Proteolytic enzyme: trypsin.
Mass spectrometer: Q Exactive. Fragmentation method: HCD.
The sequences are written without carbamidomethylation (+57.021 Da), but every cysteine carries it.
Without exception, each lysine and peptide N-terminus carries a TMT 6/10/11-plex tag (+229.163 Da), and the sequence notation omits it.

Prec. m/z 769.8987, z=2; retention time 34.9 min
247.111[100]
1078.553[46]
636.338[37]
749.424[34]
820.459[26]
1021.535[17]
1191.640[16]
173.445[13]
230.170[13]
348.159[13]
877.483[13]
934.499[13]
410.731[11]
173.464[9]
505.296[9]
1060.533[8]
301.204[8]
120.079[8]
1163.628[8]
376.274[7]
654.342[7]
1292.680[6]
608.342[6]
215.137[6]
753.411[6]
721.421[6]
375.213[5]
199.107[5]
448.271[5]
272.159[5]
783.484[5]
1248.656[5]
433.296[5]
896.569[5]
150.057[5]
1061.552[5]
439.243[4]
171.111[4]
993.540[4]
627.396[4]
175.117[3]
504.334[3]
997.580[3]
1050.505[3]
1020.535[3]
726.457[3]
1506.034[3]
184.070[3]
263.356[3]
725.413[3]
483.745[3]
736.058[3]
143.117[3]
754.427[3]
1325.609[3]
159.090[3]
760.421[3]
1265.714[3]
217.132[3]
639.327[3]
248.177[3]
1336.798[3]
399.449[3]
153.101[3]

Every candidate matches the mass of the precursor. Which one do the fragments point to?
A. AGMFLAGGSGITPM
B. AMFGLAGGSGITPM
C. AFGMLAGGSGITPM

C = AFGMLAGGSGITPM.

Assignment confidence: 99%
Annotated peaks: 120.079 -> imm. F, 143.117 -> int GI-CO, 150.057 -> y1, 171.111 -> int GI, 199.107 -> int TP, 215.137 -> int IT, 230.170 -> tag ion, 247.111 -> y2, 272.159 -> int GIT, 301.204 -> b1, 348.159 -> y3, 448.271 -> b2, 505.296 -> b3, 608.342 -> a4, 636.338 -> b4, 721.421 -> a5, 749.424 -> b5, 820.459 -> b6, 877.483 -> b7, 934.499 -> b8, 993.540 -> a9, 1021.535 -> b9, 1060.533 -> b10-H2O, 1078.553 -> b10, 1191.640 -> b11, 1292.680 -> b12